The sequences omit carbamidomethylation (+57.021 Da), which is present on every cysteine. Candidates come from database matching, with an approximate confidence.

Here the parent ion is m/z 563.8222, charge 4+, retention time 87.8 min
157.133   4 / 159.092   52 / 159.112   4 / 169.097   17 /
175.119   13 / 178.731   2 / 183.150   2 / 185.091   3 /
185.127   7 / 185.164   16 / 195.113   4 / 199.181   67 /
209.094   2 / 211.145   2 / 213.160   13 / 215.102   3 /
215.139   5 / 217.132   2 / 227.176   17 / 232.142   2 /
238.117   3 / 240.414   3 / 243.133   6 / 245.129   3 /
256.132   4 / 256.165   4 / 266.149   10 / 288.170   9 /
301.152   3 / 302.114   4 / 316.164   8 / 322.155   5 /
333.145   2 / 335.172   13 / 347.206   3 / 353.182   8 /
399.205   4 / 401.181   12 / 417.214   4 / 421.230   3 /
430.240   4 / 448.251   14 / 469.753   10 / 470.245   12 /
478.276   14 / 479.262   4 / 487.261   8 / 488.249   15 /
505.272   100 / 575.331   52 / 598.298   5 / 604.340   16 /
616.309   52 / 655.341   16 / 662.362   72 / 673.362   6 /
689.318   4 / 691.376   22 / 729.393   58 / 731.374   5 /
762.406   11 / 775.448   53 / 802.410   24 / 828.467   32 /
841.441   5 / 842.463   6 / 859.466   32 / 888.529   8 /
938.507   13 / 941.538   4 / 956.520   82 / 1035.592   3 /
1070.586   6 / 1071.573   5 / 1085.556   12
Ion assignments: y1 175.119, y3 347.206, y4 448.251, y5 505.272, y6 604.340, y7 691.376, y8 762.406, y9 859.466, y9^2+ 430.240, y10 956.520, y11 1085.556, b2 227.176, b8 842.463, y5-18 487.261, y5-17 488.249, y7-18 673.362, y9-18 841.441, y9-18^2+ 421.230, y10-18 938.507, y10-18^2+ 469.753, y10-17^2+ 470.245, a2 199.181, int PA 169.097, int IP-28 183.150, int IV-28 185.164, int PP 195.113, int IP 211.145, int IV 213.160, int IE-28 215.139, int IE 243.133, int PPA 266.149, int TAQ 301.152, int PAF 316.164, int PPAS 353.182, int PAFT 417.214, int PAFTAQ 616.309
Best match: LIPAFTAQIVIEPPASVGTTAR, 0.99
Chemical formula: C103H170N26O30
Backbone bonds with an ion: 12 of 21
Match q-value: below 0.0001
Protein match: Uncharacterized protein (SMACR_04591, A0A8S9A4V3)
Position in protein: 6-27
Measured neutral mass: 2251.260 Da

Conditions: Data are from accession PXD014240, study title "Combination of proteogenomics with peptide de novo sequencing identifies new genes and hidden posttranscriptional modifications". The sample material stems from Sordaria macrospora. Sample details: strain: R19027 (wild type); genotype: wild type; genome: PRJNA391581; material: mycelium; time: 7 days; medium: BMM liquid medium; method: trypsin digestion, pH 8. Peptides were produced with trypsin as the protease.